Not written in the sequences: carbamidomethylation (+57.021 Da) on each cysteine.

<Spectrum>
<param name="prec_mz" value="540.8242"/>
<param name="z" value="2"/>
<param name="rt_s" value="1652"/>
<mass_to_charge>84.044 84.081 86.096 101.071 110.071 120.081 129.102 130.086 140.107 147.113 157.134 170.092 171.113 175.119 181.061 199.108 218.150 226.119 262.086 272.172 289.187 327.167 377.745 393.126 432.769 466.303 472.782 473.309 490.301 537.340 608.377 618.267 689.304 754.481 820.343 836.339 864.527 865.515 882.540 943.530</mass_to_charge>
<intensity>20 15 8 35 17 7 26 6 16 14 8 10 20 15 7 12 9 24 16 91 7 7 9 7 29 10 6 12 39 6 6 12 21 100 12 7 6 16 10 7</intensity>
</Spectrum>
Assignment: TPQPK(prop)K(prop)AAK, 90%
Molecular formula: C49H85N13O14 | Monoisotopic mass: 1079.6339 Da | Error: -0.0 ppm | Share of listed intensity explained: 53% | Backbone bonds with an ion: 7 of 8 | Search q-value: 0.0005 | Protein: Histone H1.3 (H1-3, P16402) | Residues: 180-188 | Taxon: Homo sapiens | Neutral mass: 1079.634 Da
Labelled peaks: 84.044: imm. Q-NH3, 84.081: imm. K-NH3, 101.071: imm. Q, 129.102: y1-H2O+, 130.086: y1-NH3+, 147.113: y1+, 171.113: a2+, 199.108: b2+, 218.150: y2+, 289.187: y3+, 327.167: b3+, 377.745: y6++, 466.303: int. PK(prop)K(prop), 473.309: y4+, 490.301: y8++, 537.340: int. PK(prop)K(prop)A, 608.377: int. PK(prop)K(prop)AA, 754.481: y6+, 865.515: y7-NH3+, 882.540: y7+

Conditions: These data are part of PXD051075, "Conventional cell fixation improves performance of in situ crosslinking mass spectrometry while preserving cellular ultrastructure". The study's record names Escherichia coli and Homo sapiens. Recorded for this sample: strain: A549; material: cells; treatment: 4% formaldehyde fixation; dose: 1 mM labeling reagent; time: 30 min labeling; medium: Ham's F-12K with 10% FBS. enzyme=trypsin. Which instrument and fragmentation? Orbitrap Eclipse and HCD.